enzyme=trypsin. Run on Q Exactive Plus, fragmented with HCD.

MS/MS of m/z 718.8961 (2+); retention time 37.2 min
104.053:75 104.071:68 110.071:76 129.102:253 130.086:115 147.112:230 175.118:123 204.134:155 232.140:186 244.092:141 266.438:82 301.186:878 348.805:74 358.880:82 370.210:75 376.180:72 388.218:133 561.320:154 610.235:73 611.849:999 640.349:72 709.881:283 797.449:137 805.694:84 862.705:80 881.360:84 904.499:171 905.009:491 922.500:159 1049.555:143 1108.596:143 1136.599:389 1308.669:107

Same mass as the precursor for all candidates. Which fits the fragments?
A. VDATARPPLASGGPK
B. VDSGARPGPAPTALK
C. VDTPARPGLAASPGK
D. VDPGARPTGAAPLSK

Option: C; peptide: VDTPARPGLAASPGK. In terms of matched b and y ions, the counts are 4 for A, 2 for B, 8 for C and 2 for D.

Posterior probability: 99%
Peaks accounted for: y13++ 611.849, y3+ 301.186, b12+ 1136.599, precursor-H2O++ 709.881, y1-H2O+ 129.102, y1+ 147.112, y2+ 204.134, y12++ 561.320, y9+ 797.449, y4+ 388.218, y1-NH3+ 130.086, y4-H2O+ 370.210